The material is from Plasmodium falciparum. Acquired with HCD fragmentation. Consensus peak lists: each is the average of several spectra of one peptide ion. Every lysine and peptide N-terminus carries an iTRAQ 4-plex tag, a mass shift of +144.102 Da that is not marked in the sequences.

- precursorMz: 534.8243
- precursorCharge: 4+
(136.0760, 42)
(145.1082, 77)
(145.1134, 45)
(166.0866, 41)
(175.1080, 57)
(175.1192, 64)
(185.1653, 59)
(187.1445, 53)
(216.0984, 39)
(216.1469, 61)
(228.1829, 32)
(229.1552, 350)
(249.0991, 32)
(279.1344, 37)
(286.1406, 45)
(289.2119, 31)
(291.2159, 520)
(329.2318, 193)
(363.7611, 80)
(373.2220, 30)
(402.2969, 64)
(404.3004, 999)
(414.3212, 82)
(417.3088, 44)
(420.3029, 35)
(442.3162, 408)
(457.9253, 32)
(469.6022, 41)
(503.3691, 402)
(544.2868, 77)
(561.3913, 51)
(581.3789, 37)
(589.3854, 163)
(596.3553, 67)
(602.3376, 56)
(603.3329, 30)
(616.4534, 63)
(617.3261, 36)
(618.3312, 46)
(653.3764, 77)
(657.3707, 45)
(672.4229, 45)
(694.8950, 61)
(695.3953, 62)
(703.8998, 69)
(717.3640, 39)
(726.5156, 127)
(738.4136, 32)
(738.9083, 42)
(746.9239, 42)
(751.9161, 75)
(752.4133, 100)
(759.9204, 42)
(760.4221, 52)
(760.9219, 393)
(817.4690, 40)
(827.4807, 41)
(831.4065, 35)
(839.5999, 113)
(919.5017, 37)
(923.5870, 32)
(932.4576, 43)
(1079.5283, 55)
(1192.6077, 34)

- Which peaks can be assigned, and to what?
  291.2159 (y1); 404.3004 (y2); 503.3691 (y3); 616.4534 (y4); 216.1469 (b1); 329.2318 (b2); 442.3162 (b3); 589.3854 (b4); 919.5017 (b7); 596.3553 (b8++); 653.3764 (b9++); 703.8998 (b10++); 760.9219 (b11++); 817.4690 (b12++); 672.4229 (b5-H2O); 694.8950 (b10-H2O++); 751.9161 (b11-H2O++); 752.4133 (b11-NH3++); 414.3212 (a3); 561.3913 (a4); 216.0984 (internal TN); 602.3376 (internal KNTN); 603.3329 (internal TNDK); 145.1082 (cleaved tag); 695.3953 (b10-H2O++ isotope)

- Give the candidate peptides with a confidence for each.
    ALLFTNDKNTNIVLK, firm, 99%

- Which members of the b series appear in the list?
  b1, b2, b3, b4, b7, b8, b9, b10, b11 and b12.